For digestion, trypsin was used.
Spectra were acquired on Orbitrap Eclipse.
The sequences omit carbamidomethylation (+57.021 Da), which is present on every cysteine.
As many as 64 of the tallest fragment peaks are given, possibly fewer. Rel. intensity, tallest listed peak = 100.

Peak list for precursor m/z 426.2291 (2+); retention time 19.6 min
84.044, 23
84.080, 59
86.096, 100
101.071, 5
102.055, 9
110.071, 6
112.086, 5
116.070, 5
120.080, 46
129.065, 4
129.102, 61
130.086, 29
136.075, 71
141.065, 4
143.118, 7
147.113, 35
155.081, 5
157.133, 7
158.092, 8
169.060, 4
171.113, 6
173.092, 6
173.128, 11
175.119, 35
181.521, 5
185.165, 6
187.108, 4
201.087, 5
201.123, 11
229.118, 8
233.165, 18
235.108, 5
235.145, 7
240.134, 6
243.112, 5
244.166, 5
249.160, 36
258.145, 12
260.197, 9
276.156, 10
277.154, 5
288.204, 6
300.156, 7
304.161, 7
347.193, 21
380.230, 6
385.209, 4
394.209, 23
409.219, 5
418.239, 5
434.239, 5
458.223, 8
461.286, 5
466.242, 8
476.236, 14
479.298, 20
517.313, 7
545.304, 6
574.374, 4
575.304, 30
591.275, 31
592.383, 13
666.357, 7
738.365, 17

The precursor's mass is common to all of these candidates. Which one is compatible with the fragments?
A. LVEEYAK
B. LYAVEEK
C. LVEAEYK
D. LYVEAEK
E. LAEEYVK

Answer: D

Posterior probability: 99%
Assigned peaks: y1 (147.113), y2 (276.156), y3 (347.193), y4 (476.236), y5 (575.304), y6 (738.365), b2 (277.154), y1-18 (129.102), y1-17 (130.086), y2-18 (258.145), y4-18 (458.223), a2 (249.160), EA-28 internal (173.092), EA internal (201.087), VE-28 internal (201.123), VE internal (229.118), VEA internal (300.156), imm. E-18 (84.044), imm. K-17 (84.080), imm. L/I (86.096), imm. E (102.055), imm. Y (136.075)